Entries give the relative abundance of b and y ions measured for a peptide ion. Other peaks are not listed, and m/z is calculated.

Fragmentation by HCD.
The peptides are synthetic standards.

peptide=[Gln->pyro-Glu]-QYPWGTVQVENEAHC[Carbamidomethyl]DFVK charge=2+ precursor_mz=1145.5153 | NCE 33
147.113, 33 (y1)
246.181, 22 (y2)
275.103, 3 (b2)
372.155, 100 (b3)
393.250, 31 (y3)
508.277, 24 (y4)
558.235, 38 (b4)
615.256, 61 (b5)
668.307, 65 (y5)
674.304, 5 (y11 2+)
716.304, 44 (b6)
738.333, 5 (y12 2+)
787.867, 9 (y13 2+)
805.366, 81 (y6)
815.372, 7 (b7)
838.391, 3 (y14 2+)
866.902, 13 (y15 2+)
876.403, 49 (y7)
959.941, 5 (y16 2+)
1005.446, 21 (y8)
1008.468, 23 (y17 2+)
1042.499, 8 (b9)
1119.489, 45 (y9)
1248.531, 73 (y10)
1347.600, 56 (y11)
1475.658, 47 (y12)
1574.727, 31 (y13)
1675.774, 9 (y14)
1732.796, 18 (y15)
1918.875, 4 (y16)

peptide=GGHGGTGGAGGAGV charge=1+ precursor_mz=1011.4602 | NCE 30
467.200, 76 (b6)
524.221, 55 (b7)
581.243, 46 (b8)
652.280, 93 (b9)
709.301, 68 (b10)
760.358, 56 (y11)
766.323, 44 (b11)
837.360, 84 (b12)
894.381, 36 (b13)
897.417, 100 (y12)

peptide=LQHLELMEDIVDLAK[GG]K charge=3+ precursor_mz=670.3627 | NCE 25
147.113, 7 (y1)
242.150, 6 (b2)
287.190, 2 (y4 2+)
344.703, 2 (y5 2+)
367.713, 2 (b6 2+)
379.209, 3 (b3)
389.251, 12 (y2)
394.237, 16 (y6 2+)
433.234, 3 (b7 2+)
450.779, 5 (y7 2+)
460.288, 27 (y3)
492.293, 3 (b4)
497.755, 6 (b8 2+)
508.293, 5 (y8 2+)
555.268, 70 (b9 2+)
572.814, 4 (y9 2+)
573.372, 24 (y4)
611.810, 26 (b10 2+)
621.336, 7 (b5)
638.334, 4 (y10 2+)
661.345, 8 (b11 2+)
688.399, 100 (y5)
718.858, 18 (b12 2+)
734.420, 15 (b6)
775.400, 2 (b13 2+)
787.467, 82 (y6)
815.940, 3 (y13 2+)
865.460, 14 (b7)
884.469, 18 (y14 2+)
900.551, 9 (y7)
931.988, 5 (b15 2+)
948.498, 5 (y15 2+)
994.503, 9 (b8)
1015.578, 8 (y8)
1109.530, 61 (b9)
1144.621, 4 (y9)
1222.614, 20 (b10)
1436.709, 2 (b12)

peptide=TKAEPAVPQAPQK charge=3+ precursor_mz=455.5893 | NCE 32
147.113, 8 (y1)
230.150, 6 (b2)
264.145, 9 (b5 2+)
275.171, 3 (y2)
299.663, 3 (b6 2+)
301.187, 3 (b3)
334.690, 54 (y6 2+)
349.198, 1 (b7 2+)
372.224, 54 (y3)
384.224, 1 (y7 2+)
430.230, 17 (b4)
443.261, 31 (y4)
497.272, 4 (b10 2+)
527.282, 5 (b5)
571.320, 12 (y5)
598.320, 69 (b6)
668.373, 100 (y6)
697.388, 11 (b7)
767.441, 2 (y7)

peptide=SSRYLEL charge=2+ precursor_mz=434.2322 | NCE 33
132.102, 76 (y1)
175.071, 3 (b2)
261.145, 1 (y2)
304.164, 2 (b5 2+)
331.172, 42 (b3)
494.236, 50 (b4)
607.320, 82 (b5)
693.393, 8 (y5)
736.362, 100 (b6)
780.425, 6 (y6)

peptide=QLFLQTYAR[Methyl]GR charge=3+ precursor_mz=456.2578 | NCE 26
175.119, 1 (y1)
242.150, 4 (b2)
318.682, 3 (y5 2+)
369.206, 22 (y6 2+)
389.218, 2 (b3)
433.236, 60 (y7 2+)
489.778, 55 (y8 2+)
563.312, 100 (y9 2+)
619.854, 10 (y10 2+)

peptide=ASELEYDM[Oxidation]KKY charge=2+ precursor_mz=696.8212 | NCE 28
159.076, 40 (b2)
182.081, 8 (y1)
288.119, 100 (b3)
310.176, 39 (y2)
401.203, 39 (b4)
432.202, 5 (y6 2+)
438.271, 17 (y3)
496.723, 10 (y7 2+)
530.246, 29 (b5)
553.265, 55 (y8 2+)
585.307, 34 (y4)
606.284, 33 (b10 2+)
617.787, 59 (y9 2+)
661.303, 71 (y10 2+)
693.309, 6 (b6)
700.333, 39 (y5)
808.336, 8 (b7)
863.397, 82 (y6)
955.371, 4 (b8)
992.439, 86 (y7)
1083.466, 5 (b9)
1105.523, 41 (y8)
1211.561, 2 (b10)
1234.566, 13 (y9)
1321.598, 2 (y10)

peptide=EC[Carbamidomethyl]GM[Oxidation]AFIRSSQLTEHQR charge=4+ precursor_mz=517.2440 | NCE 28
175.119, 4 (y1)
220.622, 5 (y3 2+)
290.081, 4 (b2)
303.178, 4 (y2)
335.667, 6 (y5 2+)
392.209, 4 (y6 2+)
414.550, 7 (y10 3+)
440.236, 13 (y3)
452.244, 12 (y11 3+)
456.238, 2 (y7 2+)
501.267, 30 (y12 3+)
524.946, 58 (y13 3+)
543.270, 4 (y9 2+)
569.279, 13 (y4)
573.958, 17 (y14 3+)
592.965, 100 (y15 3+)
621.321, 6 (y10 2+)
646.309, 6 (y16 3+)
670.327, 21 (y5)
677.863, 9 (y11 2+)
751.397, 16 (y12 2+)
783.411, 6 (y6)
786.916, 30 (y13 2+)